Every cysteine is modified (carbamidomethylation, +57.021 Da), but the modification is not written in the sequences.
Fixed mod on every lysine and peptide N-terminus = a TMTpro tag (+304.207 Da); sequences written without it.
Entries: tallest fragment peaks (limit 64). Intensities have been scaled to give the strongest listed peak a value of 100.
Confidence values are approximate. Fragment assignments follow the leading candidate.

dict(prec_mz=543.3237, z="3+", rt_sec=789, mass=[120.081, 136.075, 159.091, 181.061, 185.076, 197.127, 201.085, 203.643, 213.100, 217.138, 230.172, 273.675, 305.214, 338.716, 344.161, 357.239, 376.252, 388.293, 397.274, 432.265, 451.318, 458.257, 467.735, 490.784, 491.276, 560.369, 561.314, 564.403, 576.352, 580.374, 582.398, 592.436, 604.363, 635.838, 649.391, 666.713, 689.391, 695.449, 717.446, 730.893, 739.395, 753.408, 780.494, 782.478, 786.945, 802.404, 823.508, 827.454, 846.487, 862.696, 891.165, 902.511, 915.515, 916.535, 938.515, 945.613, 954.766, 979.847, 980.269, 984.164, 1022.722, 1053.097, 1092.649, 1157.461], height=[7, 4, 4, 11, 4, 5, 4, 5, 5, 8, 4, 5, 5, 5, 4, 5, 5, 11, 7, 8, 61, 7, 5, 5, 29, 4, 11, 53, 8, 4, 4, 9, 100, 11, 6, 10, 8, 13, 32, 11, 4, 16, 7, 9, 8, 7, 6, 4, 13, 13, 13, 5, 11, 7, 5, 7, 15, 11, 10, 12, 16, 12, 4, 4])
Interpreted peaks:
  451.318 y1 +K
  564.403 y2 +L
  695.449 y3 +M
  782.478 y4 +S
  376.252 b1 +A
  491.276 b2 +D
  604.363 b3 +L
  717.446 b4 +I
  846.487 b5 +E
  915.515 b6-H2O
  305.214 intact tag
Call: ADLIESMLK (confidence 99%)
Formula: C60[13C]14H128N12[15N]4O21S | Precursor error: -1.2 ppm | Bonds covered: 8 of 8 | Protein: L-lactate dehydrogenase B chain (LDHB, P07195) | Location: 258-266 | Protein's organism: Homo sapiens | Measured neutral mass: 1626.949 Da | Order not fixed by the main ion series: none

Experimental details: The sample originates from Homo sapiens. Sample conditions: run type: fraction series; material: spinal cord tissue; extract: high-pH reversed-phase peptide fraction; fraction: 06. Digestion: trypsin. Recorded with HCD fragmentation (instrument: Orbitrap Astral).